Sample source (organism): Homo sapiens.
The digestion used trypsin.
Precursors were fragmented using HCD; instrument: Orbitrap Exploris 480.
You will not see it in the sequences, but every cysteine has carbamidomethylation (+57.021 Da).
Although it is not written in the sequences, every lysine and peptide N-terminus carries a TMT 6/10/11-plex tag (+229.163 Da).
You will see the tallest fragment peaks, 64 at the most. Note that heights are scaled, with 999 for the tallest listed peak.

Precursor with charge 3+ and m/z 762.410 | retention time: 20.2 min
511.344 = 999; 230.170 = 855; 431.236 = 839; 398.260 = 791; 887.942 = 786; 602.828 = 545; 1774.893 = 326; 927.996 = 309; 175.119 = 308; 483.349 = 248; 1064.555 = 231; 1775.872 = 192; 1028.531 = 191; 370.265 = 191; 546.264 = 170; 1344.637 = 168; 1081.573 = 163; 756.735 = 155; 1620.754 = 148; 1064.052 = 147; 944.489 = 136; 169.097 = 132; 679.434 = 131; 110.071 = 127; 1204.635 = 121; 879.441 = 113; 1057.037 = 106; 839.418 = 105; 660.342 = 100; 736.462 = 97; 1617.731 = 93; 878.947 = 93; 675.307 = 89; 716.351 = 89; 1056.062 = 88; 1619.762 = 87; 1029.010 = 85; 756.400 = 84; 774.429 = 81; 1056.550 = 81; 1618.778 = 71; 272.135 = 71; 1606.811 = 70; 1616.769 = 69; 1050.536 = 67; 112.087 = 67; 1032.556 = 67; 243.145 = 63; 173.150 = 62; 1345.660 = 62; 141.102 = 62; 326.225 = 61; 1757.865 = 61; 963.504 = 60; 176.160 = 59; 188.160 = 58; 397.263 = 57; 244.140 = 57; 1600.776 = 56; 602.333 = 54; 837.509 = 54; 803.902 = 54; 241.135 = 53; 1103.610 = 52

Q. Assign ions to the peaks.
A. [(175.12, "y1 +R"), (431.24, "y4 +AAN"), (546.26, "y5 +D"), (675.31, "y6 +E"), (1032.56, "y7 +K"), (1103.61, "y8 +A"), (1204.64, "y9 +T"), (602.83, "y9(2+)"), (660.34, "y10(2+) +D"), (803.90, "y13(2+) +GTE"), (839.42, "y14(2+) +A"), (1774.89, "y15 +P"), (887.94, "y15(2+)"), (944.49, "y16(2+) +L"), (398.26, "b2 +PA"), (511.34, "b3 +L"), (679.43, "b5 +PA"), (736.46, "b6 +G"), (837.51, "b7 +T"), (1081.57, "b9 +ED"), (928.00, "b14(2+)"), (963.50, "b15(2+) +A"), (1056.06, "b17(2+) +AN"), (272.14, "y2-NH3"), (716.35, "y11-NH3(2+)"), (1757.87, "y15-NH3"), (878.95, "y15-H2O(2+)"), (879.44, "y15-NH3(2+)"), (370.27, "a2"), (483.35, "a3"), (756.40, "precursor-H2O(3+)"), (756.74, "precursor-NH3(3+)"), (141.10, "internal PA-CO"), (169.10, "internal PA"), (602.33, "internal KED"), (112.09, "Imm-R-NH3"), (230.17, "intact tag")]

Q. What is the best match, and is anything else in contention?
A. PALPAGTEDTAKEDAANR (99%)

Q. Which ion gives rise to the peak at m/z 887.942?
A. The peak at m/z 887.942 is assigned to y15(2+), which represents the last 15 residues (PAGTEDTAKEDAANR), charge 2+.

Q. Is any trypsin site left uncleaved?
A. The sequence shows 1: after K12.

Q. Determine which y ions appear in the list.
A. y1, y4, y5, y6, y7, y8, y9, y10, y13, y14, y15 and y16.